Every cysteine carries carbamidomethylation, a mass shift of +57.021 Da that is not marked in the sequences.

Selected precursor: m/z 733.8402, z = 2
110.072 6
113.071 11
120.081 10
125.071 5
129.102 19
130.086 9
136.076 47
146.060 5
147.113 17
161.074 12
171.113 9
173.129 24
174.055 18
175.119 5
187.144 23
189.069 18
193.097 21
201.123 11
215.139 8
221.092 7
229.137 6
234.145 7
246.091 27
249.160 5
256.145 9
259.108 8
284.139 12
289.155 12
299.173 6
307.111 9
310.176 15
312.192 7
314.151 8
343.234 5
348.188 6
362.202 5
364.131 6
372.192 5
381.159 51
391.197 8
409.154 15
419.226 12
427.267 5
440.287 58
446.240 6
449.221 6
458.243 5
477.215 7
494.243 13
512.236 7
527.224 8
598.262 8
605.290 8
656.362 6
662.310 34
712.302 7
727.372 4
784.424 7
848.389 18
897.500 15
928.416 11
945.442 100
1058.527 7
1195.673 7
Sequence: GMGYIPWGGEANSK (confidence 99%)
Modified residues: none
Chemical formula: C65H95N17O20S
Theoretical neutral mass: 1465.6660 Da
Explained intensity: 50%
Backbone bonds with an ion: 11 of 13
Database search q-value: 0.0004
Stretches of unproven order: G1-M2, G9-E10
Peak labels: 945.44 = y9 | 381.16 = a4 | 136.08 = imm(Y) | 662.31 = y7 | 246.09 = b3 | 129.10 = y1-H2O | 848.39 = y8 | 189.07 = b2 | 147.11 = y1 | 409.15 = b4 | 419.23 = y4 | 161.07 = a2 | 928.42 = y9-NH3 | 130.09 = y1-NH3 | 527.22 = PWGGE internal | 598.26 = PWGGEA internal | 605.29 = y6 | 234.15 = y2 | 1058.53 = y10 | 348.19 = y3

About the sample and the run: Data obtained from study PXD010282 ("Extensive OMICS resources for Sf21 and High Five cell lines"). The study's record names Spodoptera frugiperda and Trichoplusia ni. The proteins were cleaved with trypsin. These are deconvoluted peaks, so an ion of higher charge, the precursor included, can appear at its 1+ m/z.